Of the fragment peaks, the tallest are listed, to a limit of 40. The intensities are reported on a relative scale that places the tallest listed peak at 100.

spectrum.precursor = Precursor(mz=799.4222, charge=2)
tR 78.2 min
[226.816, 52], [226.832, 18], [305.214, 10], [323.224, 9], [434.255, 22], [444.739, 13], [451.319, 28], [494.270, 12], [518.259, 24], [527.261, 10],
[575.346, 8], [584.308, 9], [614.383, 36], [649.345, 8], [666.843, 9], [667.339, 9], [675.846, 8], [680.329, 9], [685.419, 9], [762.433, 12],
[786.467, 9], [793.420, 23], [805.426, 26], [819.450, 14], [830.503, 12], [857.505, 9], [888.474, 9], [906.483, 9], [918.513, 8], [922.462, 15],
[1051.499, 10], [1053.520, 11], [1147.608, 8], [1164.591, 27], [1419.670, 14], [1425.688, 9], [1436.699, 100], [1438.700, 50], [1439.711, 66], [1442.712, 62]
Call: (+304.21)-Q(+0.98)IEEISAAFER
Est. probability: 0.99
Modified residues: a TMTpro tag on the N-terminus and deamidation on Q1
Elemental formula: C64[13C]7H113N15[15N]2O24
Calculated mass: 1596.8320 Da
Mass error: -1.3 ppm
Cleavages seen: 6 of 10
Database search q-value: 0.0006
Measured neutral mass: 1596.830 Da
Order taken from the database: S6-A8, F9-R11
Marked peaks:
  305.214 tag ion
  434.255 b1+
  680.329 y6+
  793.420 y7+
  805.426 b4+
  918.513 b5+
  922.462 y8+
  1051.499 y9+
  1147.608 b8+
  1164.591 y10+

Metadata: The proteins had been digested by trypsin. Acquisition instrument: Orbitrap Fusion Lumos.